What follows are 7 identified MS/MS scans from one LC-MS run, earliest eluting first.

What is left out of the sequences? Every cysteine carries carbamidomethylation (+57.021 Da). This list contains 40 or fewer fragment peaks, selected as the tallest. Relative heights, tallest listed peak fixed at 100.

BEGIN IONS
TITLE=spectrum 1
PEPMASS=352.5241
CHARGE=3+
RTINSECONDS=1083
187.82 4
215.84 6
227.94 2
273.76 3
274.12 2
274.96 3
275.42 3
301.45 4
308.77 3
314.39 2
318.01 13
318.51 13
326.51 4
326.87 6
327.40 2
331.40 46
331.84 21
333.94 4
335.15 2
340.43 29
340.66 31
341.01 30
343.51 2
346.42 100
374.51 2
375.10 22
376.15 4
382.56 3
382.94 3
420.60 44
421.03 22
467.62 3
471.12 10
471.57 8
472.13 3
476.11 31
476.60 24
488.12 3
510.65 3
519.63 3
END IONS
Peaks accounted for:
- 274.12: y2
- 341.01: b6(2+)
- 375.10: y3
- 376.15: y3 isotope
- 420.60: y7(2+)
- 471.12: y8(2+)
Leading candidate: NTTHNITVR, probability 95%
Mods: none | Theoretical neutral mass: 1054.5520 Da | Share of listed intensity explained: 22% | Bond coverage: 4 of 8

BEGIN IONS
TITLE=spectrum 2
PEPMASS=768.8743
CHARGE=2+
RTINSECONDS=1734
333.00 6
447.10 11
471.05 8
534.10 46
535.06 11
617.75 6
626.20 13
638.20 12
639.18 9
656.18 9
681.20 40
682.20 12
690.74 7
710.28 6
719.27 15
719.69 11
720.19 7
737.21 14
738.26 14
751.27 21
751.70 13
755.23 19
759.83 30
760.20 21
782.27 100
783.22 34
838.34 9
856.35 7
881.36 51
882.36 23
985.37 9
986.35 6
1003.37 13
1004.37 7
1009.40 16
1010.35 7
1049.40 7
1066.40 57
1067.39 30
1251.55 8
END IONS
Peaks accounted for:
- 333.00: y3
- 447.10: y4
- 471.05: b5
- 534.10: y5
- 535.06: y5 isotope
- 626.20: y12(2+)
- 638.20: b7-H2O
- 656.18: b7
- 681.20: y6
- 682.20: y6 isotope
- 690.74: y13(2+)
- 710.28: y14-H2O(2+)
- 719.27: y14(2+)
- 737.21: b8-H2O
- 755.23: b8
- 759.83: precursor-H2O(2+)
- 782.27: y7
- 783.22: y7 isotope
- 838.34: b9-H2O
- 856.35: b9
- 881.36: y8
- 882.36: y8 isotope
- 985.37: b10-H2O
- 1003.37: b10
- 1004.37: b10 isotope
- 1009.40: y9
- 1010.35: y9 isotope
- 1049.40: y10-NH3
- 1066.40: y10
- 1067.39: y10 isotope
- 1251.55: y12
Leading candidate: VGEGQGQVTFSNTGR, probability 99%
Mods: none | Theoretical neutral mass: 1535.7328 Da | Share of listed intensity explained: 85% | Bond coverage: 11 of 14

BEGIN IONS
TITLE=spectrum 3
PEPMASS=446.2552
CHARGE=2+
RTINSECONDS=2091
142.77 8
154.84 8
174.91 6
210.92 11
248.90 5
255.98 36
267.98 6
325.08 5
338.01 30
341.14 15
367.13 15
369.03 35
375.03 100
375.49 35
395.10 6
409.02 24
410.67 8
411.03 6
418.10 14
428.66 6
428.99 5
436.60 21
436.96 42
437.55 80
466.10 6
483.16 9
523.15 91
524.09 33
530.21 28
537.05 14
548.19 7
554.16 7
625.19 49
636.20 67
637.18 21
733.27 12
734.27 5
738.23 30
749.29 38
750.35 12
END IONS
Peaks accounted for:
- 174.91: y1
- 255.98: b3
- 338.01: y2
- 341.14: a4
- 369.03: b4
- 375.03: y6(2+)
- 409.02: y3
- 410.67: y7(2+)
- 436.96: precursor-H2O(2+)
- 466.10: b5-NH3
- 483.16: b5
- 523.15: y4
- 524.09: y4 isotope
- 554.16: b6
- 636.20: y5
- 637.18: y5 isotope
- 749.29: y6
- 750.35: y6 isotope
Leading candidate: AALLNAYR, probability 99%
Mods: none | Theoretical neutral mass: 890.4974 Da | Share of listed intensity explained: 61% | Bond coverage: 7 of 7

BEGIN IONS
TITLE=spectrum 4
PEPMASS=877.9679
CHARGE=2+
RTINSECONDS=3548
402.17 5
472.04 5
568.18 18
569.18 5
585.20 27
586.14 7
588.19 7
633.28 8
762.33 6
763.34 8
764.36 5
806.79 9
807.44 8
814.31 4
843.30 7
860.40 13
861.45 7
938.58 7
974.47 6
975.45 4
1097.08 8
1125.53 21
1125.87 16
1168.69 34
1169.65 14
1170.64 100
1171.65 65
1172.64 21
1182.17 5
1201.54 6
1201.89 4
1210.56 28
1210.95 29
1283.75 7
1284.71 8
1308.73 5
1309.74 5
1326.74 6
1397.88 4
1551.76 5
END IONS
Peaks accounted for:
- 472.04: b5
- 568.18: b6-NH3
- 569.18: b6-NH3 isotope
- 585.20: b6
- 586.14: b6 isotope
- 633.28: y7
- 762.33: y8
- 763.34: b8-H2O
- 806.79: y16(2+)
- 974.47: y10
- 1170.64: y12
- 1171.65: y12 isotope
- 1283.75: y13
- 1308.73: b13
- 1309.74: b13 isotope
- 1397.88: y14
- 1551.76: b16
Leading candidate: AAQSNIPVVLEGESGVGK, probability 98%
Mods: none | Theoretical neutral mass: 1753.9210 Da | Share of listed intensity explained: 52% | Bond coverage: 9 of 17

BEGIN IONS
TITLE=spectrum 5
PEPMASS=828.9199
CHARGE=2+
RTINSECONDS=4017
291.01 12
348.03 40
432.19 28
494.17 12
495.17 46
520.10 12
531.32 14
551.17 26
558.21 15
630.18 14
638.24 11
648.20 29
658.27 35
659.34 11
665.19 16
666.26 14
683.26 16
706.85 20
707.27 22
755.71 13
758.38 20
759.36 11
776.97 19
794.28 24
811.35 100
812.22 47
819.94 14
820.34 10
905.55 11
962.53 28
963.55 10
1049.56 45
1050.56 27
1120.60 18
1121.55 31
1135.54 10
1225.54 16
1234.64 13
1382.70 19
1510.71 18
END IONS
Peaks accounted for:
- 432.19: y4
- 520.10: b5-NH3
- 531.32: y5
- 758.38: y7
- 759.36: y7 isotope
- 819.94: precursor-H2O(2+)
- 905.55: y8
- 962.53: y9
- 963.55: y9 isotope
- 1049.56: y10
- 1050.56: y10 isotope
- 1120.60: y11
- 1225.54: b12
- 1234.64: y12
Leading candidate: TGYTNASGFNLVSAVR, probability 99%
Mods: none | Theoretical neutral mass: 1655.8267 Da | Share of listed intensity explained: 30% | Bond coverage: 8 of 15

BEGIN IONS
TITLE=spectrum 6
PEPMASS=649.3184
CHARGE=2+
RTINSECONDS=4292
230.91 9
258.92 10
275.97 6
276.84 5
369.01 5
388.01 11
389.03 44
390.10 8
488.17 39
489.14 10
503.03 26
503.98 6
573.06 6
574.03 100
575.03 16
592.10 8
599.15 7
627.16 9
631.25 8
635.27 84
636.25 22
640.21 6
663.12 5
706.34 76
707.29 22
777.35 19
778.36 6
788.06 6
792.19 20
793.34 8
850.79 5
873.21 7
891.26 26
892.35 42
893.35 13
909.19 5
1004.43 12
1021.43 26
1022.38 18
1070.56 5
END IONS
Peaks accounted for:
- 258.92: b2-H2O
- 275.97: y2
- 388.01: b3-H2O
- 389.03: y3 or y7(2+)
- 488.17: y4
- 489.14: y4 isotope
- 503.03: b4-H2O
- 503.98: b4-H2O isotope
- 574.03: b5-H2O
- 575.03: b5-H2O isotope
- 592.10: b5
- 635.27: y5
- 636.25: y5 isotope
- 640.21: precursor-H2O(2+)
- 663.12: b6
- 706.34: y6
- 707.29: y6 isotope
- 777.35: y7
- 778.36: y7 isotope
- 792.19: b7-H2O
- 793.34: b7-H2O isotope
- 891.26: b8-H2O
- 892.35: y8
- 893.35: y8 isotope
- 909.19: b8
- 1004.43: y9-NH3 or b9-H2O
- 1021.43: y9
Leading candidate: EFEDAAFVLEK, probability 99%
Mods: none | Theoretical neutral mass: 1296.6238 Da | Share of listed intensity explained: 87% | Bond coverage: 8 of 10 | Protein: Parvulin-like PPIase (HLI17_23510, A0A7Y2W7Y7)

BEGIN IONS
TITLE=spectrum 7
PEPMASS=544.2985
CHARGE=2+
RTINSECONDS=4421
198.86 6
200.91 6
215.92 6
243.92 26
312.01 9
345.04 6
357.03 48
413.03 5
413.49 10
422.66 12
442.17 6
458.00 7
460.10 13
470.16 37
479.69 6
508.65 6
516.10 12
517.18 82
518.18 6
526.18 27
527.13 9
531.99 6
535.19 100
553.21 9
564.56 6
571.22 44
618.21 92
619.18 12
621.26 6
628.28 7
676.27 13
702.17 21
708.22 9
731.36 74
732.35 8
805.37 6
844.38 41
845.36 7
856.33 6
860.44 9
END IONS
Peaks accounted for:
- 215.92: a2
- 243.92: b2
- 345.04: y3
- 357.03: b3
- 422.66: y8(2+)
- 460.10: y4
- 470.16: b4
- 517.18: y5
- 518.18: y5 isotope
- 535.19: precursor-H2O(2+)
- 553.21: b5-H2O
- 571.22: b5
- 618.21: y6
- 619.18: y6 isotope
- 628.28: b6
- 731.36: y7
- 732.35: y7 isotope
- 844.38: y8
- 845.36: y8 isotope
- 856.33: b8
Leading candidate: GWLLTGDIGR, probability 99%
Mods: none | Theoretical neutral mass: 1086.5822 Da | Share of listed intensity explained: 77% | Bond coverage: 7 of 9

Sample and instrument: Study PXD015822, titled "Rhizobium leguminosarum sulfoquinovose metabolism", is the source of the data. The sample originates from Rhizobium cf. leguminosarum. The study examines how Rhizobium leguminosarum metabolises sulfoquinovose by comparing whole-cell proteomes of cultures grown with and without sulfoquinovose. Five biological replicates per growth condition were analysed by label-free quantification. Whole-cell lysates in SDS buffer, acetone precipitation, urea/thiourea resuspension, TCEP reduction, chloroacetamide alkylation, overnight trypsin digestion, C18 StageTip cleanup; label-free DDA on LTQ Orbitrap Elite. Recorded for this sample: material: whole cell lysate; treatment: sulfoquinovose. The protease here was trypsin. Note that the data were acquired on LTQ Orbitrap Elite with CID fragmentation. Fragments were measured at unit resolution, so match them within 0.5 m/z.